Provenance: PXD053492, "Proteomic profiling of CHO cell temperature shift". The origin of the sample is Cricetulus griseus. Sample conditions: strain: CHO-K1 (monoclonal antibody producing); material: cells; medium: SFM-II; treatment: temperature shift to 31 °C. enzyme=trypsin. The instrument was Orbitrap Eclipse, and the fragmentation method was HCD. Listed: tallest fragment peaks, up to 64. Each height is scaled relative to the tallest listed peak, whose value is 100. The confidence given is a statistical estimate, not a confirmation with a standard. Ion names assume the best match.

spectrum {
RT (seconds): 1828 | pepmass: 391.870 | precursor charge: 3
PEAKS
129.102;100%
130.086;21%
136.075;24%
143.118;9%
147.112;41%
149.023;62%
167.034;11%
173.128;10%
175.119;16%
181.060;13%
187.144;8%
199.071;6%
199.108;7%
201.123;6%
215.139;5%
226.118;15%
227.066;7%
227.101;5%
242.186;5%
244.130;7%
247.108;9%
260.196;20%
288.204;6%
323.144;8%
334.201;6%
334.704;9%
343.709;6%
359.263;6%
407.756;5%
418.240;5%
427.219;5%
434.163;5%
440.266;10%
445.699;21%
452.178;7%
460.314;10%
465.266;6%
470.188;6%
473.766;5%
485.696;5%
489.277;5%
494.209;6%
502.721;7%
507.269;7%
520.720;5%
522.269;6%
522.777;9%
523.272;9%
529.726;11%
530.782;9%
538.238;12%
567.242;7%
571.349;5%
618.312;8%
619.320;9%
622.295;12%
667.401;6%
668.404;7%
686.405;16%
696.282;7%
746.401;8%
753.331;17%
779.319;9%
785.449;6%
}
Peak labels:
m/z 147.112: y1
m/z 260.196: y2
m/z 359.263: y3
m/z 460.314: y4
m/z 686.405: y6
m/z 343.709: y6++
m/z 407.756: y7++
m/z 465.266: y8++
m/z 522.777: y9++
m/z 129.102: y1-H2O
m/z 130.086: y1-NH3
m/z 242.186: y2-H2O
m/z 571.349: y5-H2O
m/z 668.404: y6-H2O
m/z 334.704: y6-H2O++
m/z 227.066: b2-H2O
m/z 470.188: b4-H2O
m/z 567.242: b5-H2O
m/z 696.282: b6-H2O
m/z 427.219: PETV internal
Candidate: EDDKPETVIK
Reliability: confident
Alternative assignments: none found
PTMs: none; Molecular formula: C50H84N12O20; Calculated mass: 1172.5925 Da; Intensity explained: 40%; Backbone bonds with an ion: 8 of 9; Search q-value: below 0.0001; Taxon: Cricetulus griseus; Residues whose order the peaks leave open: P5-E6